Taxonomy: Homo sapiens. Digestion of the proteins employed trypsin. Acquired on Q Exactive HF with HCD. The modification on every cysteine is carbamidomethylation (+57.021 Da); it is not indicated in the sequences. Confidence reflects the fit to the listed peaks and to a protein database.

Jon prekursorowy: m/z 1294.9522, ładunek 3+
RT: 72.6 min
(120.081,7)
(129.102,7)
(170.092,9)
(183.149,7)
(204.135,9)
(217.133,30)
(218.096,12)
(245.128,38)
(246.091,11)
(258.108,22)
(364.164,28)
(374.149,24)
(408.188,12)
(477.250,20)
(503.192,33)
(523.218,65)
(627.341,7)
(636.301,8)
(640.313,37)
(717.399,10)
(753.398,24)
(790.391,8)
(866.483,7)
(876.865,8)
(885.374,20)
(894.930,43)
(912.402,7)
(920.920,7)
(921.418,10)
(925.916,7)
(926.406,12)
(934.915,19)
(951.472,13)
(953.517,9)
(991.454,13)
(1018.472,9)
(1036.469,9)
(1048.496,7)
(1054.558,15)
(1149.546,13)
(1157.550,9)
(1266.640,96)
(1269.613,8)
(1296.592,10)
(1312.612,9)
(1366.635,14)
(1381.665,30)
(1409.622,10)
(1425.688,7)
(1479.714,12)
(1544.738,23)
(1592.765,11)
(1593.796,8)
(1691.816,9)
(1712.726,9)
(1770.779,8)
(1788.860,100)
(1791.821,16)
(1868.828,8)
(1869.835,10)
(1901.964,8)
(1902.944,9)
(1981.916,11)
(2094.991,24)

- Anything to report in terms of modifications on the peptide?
  Yes; deamidation on N15.

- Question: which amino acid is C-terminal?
  Residue: lysine (K).

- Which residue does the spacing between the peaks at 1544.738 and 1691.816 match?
  The two peaks differ by 147.078; this matches phenylalanine (F), residue mass 147.068.

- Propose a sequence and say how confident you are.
    NMQEPIALHEMDTSN[Deamidated]GVLLPFYDPDTSIIYLCGK | 0.90

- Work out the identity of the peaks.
  - 120.08: Imm-F
- 129.10: y1-H2O
- 204.14: y2
- 217.13: internal PF-CO
- 218.10: a2
- 245.13: internal PF
- 246.09: b2
- 258.11: internal QE
- 364.16: y3
- 374.15: b3
- 477.25: y4
- 503.19: b4
- 523.22: internal PFYD
- 640.31: y5
- 753.40: y6
- 866.48: y7
- 876.87: b16-NH3 2+
- 885.37: b16 2+
- 894.93: y15 2+
- 925.92: b17-H2O 2+
- 926.41: b17-NH3 2+
- 934.92: b17 2+
- 951.47: y16 2+
- 953.52: y8
- 991.45: b18 2+
- 1054.56: y9
- 1266.64: y11
- 1381.67: y12
- 1409.62: b12
- 1544.74: y13
- 1691.82: y14
- 1712.73: b15
- 1788.86: y15
- 1868.83: b17
- 1869.84: b17 isotope
- 1981.92: b18
- 2094.99: b19

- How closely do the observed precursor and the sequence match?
  Calculated m/z 1294.9473 implies an error of +3.8 ppm.

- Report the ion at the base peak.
  You are looking at y15 at m/z 1788.860, which corresponds to the last 15 residues (PFYDPDTSIIYLCGK), charge 1+.

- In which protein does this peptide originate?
  Coronin-1C (CORO1C, Q9ULV4), residues 252 to 285.